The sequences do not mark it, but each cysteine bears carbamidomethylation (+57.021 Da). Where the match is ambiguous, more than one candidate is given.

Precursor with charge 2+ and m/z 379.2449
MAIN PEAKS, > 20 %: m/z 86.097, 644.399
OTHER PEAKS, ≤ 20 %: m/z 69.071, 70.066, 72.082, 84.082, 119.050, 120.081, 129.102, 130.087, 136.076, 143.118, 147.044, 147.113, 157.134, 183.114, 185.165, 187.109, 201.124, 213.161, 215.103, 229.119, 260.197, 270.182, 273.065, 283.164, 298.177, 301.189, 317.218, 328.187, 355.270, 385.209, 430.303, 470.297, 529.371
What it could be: {"IDVLGIK": "firm"}
Calculated monoisotopic mass: 756.4745 Da; Precursor error: +0.9 ppm; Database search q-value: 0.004; Neutral mass: 756.475 Da; Order not shown by the fragments: none
Assigned peaks: 86.097 (imm. L/I), 644.399 (y6), 529.371 (y5), 385.209 (internal-DVLG), 317.218 (y3), 430.303 (y4), 147.113 (y1), 229.119 (b2), 201.124 (a2), 72.082 (imm. V), 129.102 (y1-H2O), 270.182 (internal-VLG), 215.103 (internal-DV), 130.087 (y1-NH3), 84.082 (imm. K-NH3), 260.197 (y2), 328.187 (b3), 213.161 (internal-VL), 185.165 (internal-VL-CO), 187.109 (internal-DV-CO)

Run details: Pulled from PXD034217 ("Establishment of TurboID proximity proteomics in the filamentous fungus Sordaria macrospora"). Organism of origin: Sordaria macrospora. Experimental condition: material: mycelium; medium: Sordaria Westergaard's medium with 50 nM biotin and 40 mg/L arginine; time: 4 days growth; treatment: biotin boost 10 µM, 30 min; extract: biotin affinity purification (Strep-Tactin). enzyme=trypsin. Acquisition instrument: Q Exactive HF. Fragments with a clear isotope pattern were recalculated as singly charged ions.